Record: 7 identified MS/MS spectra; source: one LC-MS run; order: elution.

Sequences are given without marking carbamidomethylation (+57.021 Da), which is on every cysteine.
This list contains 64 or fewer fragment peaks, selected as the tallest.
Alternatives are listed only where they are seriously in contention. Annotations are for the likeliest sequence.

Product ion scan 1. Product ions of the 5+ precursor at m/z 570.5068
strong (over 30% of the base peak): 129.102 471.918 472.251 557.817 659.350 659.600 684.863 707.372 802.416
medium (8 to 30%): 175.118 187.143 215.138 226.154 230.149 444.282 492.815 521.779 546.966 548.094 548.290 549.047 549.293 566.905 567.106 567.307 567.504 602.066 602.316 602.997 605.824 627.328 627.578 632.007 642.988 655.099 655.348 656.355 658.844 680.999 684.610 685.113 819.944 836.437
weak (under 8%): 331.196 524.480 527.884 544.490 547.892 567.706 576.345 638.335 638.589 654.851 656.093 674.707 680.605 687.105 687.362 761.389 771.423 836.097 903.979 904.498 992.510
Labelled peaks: y1 (175.118) | y5 (576.345) | y10^2 (557.817) | y12^2 (658.844) | y13^2 (707.372) | y13^3 (471.918) | y14^2 (771.423) | y15^2 (819.944) | y15^3 (546.966) | y17^2 (903.979) | y17^3 (602.997) | y18^3 (632.007) | y19^3 (674.707) | y23^3 (802.416) | y24^3 (836.097) | y26^5 (547.892) | b2 (215.138) | b4 (444.282) | b6 (656.355) | b10^2 (521.779) | b12^2 (605.824) | a2 (187.143) | precursor-H2O^5 (566.905) | precursor-NH3^5 (567.106) | internal PK (226.154) | internal TK (230.149) | internal TKT (331.196) | internal SDLR (472.251) | y26^5+i (548.094) | y26^5+2i (548.290) | precursor-NH3^5+i (567.307) | precursor-NH3^5+2i (567.504) | precursor-NH3^5+3i (567.706) | y24^3+i (836.437)
Proposed sequence: LTKTPDGNKSPAPKPSDLRPGDVSSKR
Est. probability: 90%
Molecular formula: C121H206N38O41 | Matched intensity: 57% | Bond coverage: 15 of 26 | Order taken from the database: P5-D6, G7-N8, P11-A12, S16-D17, L18-D22, V23-K26

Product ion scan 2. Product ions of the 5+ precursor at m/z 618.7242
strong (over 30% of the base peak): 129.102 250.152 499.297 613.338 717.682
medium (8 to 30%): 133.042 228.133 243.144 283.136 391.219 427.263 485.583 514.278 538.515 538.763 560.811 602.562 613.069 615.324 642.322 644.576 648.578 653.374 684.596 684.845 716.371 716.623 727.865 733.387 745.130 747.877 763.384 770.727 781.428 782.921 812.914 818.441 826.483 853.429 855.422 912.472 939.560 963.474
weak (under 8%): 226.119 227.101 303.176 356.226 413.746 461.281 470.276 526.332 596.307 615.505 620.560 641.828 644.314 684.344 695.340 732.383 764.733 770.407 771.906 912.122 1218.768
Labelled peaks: y2 (303.176) | y4 (499.297) | y4^2 (250.152) | y5 (613.338) | y7 (781.428) | y7^2 (391.219) | y10^2 (560.811) | y12^2 (653.374) | y13^2 (733.387) | y14^2 (782.921) | y15^2 (818.441) | y17^3 (642.322) | y19^3 (717.682) | y23^3 (855.422) | y25^3 (912.122) | b2 (228.133) | b3 (356.226) | b4 (427.263) | b5 (526.332) | b8 (826.483) | b8^2 (413.746) | b9 (939.560) | b9^2 (470.276) | b13^2 (727.865) | b13^3 (485.583) | b14^2 (763.384) | b15^2 (812.914) | b20^3 (732.383) | b21^3 (770.407) | y5-NH3 (596.307) | b9-H2O^2 (461.281) | precursor-NH3^5 (615.324) | internal PE (227.101) | internal NK (243.144) | internal NPA (283.136) | imm(C(cam)) (133.042)
Proposed sequence: INKAVGDKLPECEAVCGKPKNPANPVQR
Est. probability: 99%
Molecular formula: C131H221N41O41S2 | Matched intensity: 66% | Bond coverage: 17 of 27 | Order taken from the database: I1-N2, G6-K8, P10-E11, C12-E13, G17-K18, P19-K20, P22-A23, P25-V26, Q27-R28

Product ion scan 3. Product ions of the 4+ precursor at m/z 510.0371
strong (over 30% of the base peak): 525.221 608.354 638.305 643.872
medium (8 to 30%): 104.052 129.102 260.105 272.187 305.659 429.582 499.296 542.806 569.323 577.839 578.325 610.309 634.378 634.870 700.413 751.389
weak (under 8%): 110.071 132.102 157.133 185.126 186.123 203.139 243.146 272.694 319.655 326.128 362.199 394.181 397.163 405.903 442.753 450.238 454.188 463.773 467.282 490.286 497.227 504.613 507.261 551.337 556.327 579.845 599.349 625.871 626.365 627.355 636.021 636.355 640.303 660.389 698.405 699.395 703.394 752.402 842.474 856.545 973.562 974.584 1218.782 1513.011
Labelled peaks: y1 (132.102) | y2 (203.139) | y6 (660.389) | y10 (973.562) | y11^2 (551.337) | y12^2 (579.845) | y13^2 (608.354) | y13^3 (405.903) | y14^2 (643.872) | y14^3 (429.582) | y15^2 (700.413) | y15^3 (467.282) | b3 (326.128) | b4 (397.163) | b5 (454.188) | b6 (525.221) | b7 (638.305) | b7^2 (319.655) | b8 (751.389) | b21^3 (636.021) | y2-H2O (185.126) | y13-H2O^2 (599.349) | y14-H2O^2 (634.870) | a6 (497.227) | a7 (610.309) | internal GK (186.123) | internal GGK (243.146) | imm(M) (104.052) | imm(H) (110.071) | b21^3+i (636.355)
Proposed sequence: MGHAGAIIAGGKGGAKEKISAL
Est. probability: 99%
Molecular formula: C88H153N27O26S | Matched intensity: 69% | Bond coverage: 13 of 21 | Order taken from the database: M1-H3, G13-K16, E17-S20

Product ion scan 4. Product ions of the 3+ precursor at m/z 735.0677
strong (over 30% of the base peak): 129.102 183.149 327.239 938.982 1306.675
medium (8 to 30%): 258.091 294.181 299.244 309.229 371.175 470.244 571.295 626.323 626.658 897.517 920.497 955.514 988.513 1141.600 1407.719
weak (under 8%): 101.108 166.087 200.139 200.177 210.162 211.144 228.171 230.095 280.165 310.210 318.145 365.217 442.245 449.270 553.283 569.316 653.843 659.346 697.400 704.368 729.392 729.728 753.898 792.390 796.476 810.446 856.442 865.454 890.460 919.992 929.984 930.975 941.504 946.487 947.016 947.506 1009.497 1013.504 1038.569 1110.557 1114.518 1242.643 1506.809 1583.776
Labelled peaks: y1 (166.087) | y2 (294.181) | y3 (365.217) | y9 (1009.497) | y10 (1110.557) | y12 (1306.675) | y12^2 (653.843) | y13 (1407.719) | y13^2 (704.368) | y14 (1506.809) | y14^2 (753.898) | y15^2 (810.446) | y16^2 (890.460) | y17^2 (938.982) | y17^3 (626.323) | y18^2 (988.513) | y18^3 (659.346) | b2 (228.171) | b3 (327.239) | b6 (697.400) | b7 (796.476) | b8 (897.517) | b8^2 (449.270) | b17^2 (919.992) | b18^2 (955.514) | y17-H2O^2 (929.984) | b2-H2O (210.162) | b2-NH3 (211.144) | b3-H2O (309.229) | b3-NH3 (310.210) | a1 (101.108) | a2 (200.177) | a3 (299.244) | precursor-NH3^3 (729.392) | internal AK (200.139) | internal PC-CO (230.095) | internal PC (258.091) | internal PCL (371.175) | internal VPCL (470.244) | internal PCLVT (571.295) | y17^3+i (626.658) | precursor-NH3^3+i (729.728) | b17^2+i (920.497)
Proposed sequence: KVVPCLVTPVTGRENSTAKF
Est. probability: 99%
Molecular formula: C97H163N27O29S | Matched intensity: 71% | Bond coverage: 12 of 19 | Order taken from the database: K1-V2, P9-V10, G12-T17

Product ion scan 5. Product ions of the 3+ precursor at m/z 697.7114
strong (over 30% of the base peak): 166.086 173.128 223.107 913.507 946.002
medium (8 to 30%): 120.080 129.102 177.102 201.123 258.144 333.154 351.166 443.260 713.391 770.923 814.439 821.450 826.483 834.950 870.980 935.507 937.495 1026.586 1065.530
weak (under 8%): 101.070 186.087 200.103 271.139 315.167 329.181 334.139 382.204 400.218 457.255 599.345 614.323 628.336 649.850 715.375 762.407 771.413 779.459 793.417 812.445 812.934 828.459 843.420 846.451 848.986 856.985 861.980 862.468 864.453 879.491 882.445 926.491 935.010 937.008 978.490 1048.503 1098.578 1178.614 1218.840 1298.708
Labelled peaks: y1 (166.086) | y2 (223.107) | y3 (351.166) | y7 (793.417) | y8 (864.453) | y9 (978.490) | y10 (1065.530) | y11 (1178.614) | y16^2 (846.451) | y19^2 (946.002) | b2 (201.123) | b3 (258.144) | b4 (329.181) | b5 (400.218) | b7 (599.345) | b9 (814.439) | b10 (913.507) | b10^2 (457.255) | b11 (1026.586) | b14 (1298.708) | b14^2 (649.850) | b16^2 (770.923) | b17^2 (821.450) | b18^2 (870.980) | b19^2 (935.010) | y3-H2O (333.154) | y3-NH3 (334.139) | y10-NH3 (1048.503) | y19-NH3^2 (937.495) | b5-H2O (382.204) | b16-NH3^2 (762.407) | b17-H2O^2 (812.445) | b17-NH3^2 (812.934) | b18-H2O^2 (861.980) | b18-NH3^2 (862.468) | b19-NH3^2 (926.491) | a2 (173.128) | internal NA (186.087) | internal GAA (200.103) | internal GAAA (271.139) | internal SQV (315.167) | internal KSQV (443.260) | imm(Q) (101.070) | imm(F) (120.080) | b19^2+i (935.507)
Proposed sequence: SIGAAAKSQVISNAKNTVQGF
Est. probability: 99%
Molecular formula: C90H151N27O30 | Matched intensity: 84% | Bond coverage: 16 of 20 | Order taken from the database: S1-I2, A6-K7, S8-Q9, K15-N16

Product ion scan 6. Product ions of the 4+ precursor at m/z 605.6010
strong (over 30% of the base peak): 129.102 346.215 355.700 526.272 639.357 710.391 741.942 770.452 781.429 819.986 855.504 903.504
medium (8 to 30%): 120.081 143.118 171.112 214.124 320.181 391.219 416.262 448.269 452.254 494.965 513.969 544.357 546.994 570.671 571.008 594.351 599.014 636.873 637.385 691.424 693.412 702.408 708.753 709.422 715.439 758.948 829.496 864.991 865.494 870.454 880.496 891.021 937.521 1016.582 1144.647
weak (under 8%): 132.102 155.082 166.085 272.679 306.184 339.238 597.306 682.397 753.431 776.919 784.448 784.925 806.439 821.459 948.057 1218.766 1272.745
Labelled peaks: y3 (416.262) | y4 (544.357) | y4^2 (272.679) | y5 (691.424) | y5^2 (346.215) | y7 (903.504) | y7^2 (452.254) | y8 (1016.582) | y9 (1144.647) | y10 (1272.745) | y10^2 (636.873) | y11^2 (693.412) | y12^2 (741.942) | y12^3 (494.965) | y13^2 (770.452) | y13^3 (513.969) | y14^2 (819.986) | y14^3 (546.994) | y15^2 (855.504) | y15^3 (570.671) | y16^2 (891.021) | y16^3 (594.351) | b5 (526.272) | b6 (639.357) | b6^2 (320.181) | b7 (710.391) | b7^2 (355.700) | b8 (781.429) | b8^2 (391.219) | b9 (880.496) | b10 (937.521) | b14^2 (702.408) | b15^2 (758.948) | b17^2 (864.991) | a7 (682.397) | a8 (753.431) | internal AV-CO (143.118) | internal GP (155.082) | internal AV (171.112) | internal PIK (339.238) | imm(F) (120.081) | y15^3+i (571.008) | b17^2+i (865.494)
Proposed sequence: NRSPAIAAVGPIKQLPDFKQIR
Est. probability: 99%
Molecular formula: C109H183N33O29 | Matched intensity: 84% | Bond coverage: 14 of 21 | Order taken from the database: N1-A5, P16-D17, Q20-R22

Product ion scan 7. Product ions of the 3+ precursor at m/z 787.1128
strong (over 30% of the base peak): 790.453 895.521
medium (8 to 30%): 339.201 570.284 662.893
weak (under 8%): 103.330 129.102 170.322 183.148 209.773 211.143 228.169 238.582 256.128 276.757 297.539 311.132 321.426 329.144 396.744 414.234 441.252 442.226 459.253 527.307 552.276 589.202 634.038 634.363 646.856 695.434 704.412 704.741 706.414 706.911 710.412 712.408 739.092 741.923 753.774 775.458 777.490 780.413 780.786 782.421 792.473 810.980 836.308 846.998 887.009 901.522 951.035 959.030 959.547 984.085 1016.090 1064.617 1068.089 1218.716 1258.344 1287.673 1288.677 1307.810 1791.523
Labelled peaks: y6 (695.434) | y7 (792.473) | y7^2 (396.744) | y12^2 (662.893) | y13^2 (706.414) | y14^2 (741.923) | y15^2 (790.453) | y16^2 (846.998) | y17^2 (895.521) | y18^2 (959.547) | y19^2 (1016.090) | y20^2 (1064.617) | y21^3 (739.092) | b4 (329.144) | b5 (442.226) | b6 (570.284) | b8 (780.413) | y7-NH3 (775.458) | y17-NH3^2 (887.009) | y18-NH3^2 (951.035) | b4-H2O (311.132) | b6-H2O (552.276) | a5 (414.234) | internal PL-CO (183.148) | internal PL (211.143) | internal PAS (256.128) | internal PLQ (339.201) | y13^2+i (706.911)
Proposed sequence: SGSPLQPIPASPPPQIPPGLRPR
Est. probability: 99%
Molecular formula: C107H175N31O29 | Matched intensity: 78% | Bond coverage: 12 of 22 | Order taken from the database: S1-G2, P12-I16, P18-R23

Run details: The sample derives from Homo sapiens. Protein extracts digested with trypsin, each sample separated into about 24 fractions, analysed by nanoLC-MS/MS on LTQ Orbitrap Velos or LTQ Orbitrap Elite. For these spectra the fragmentation method was HCD.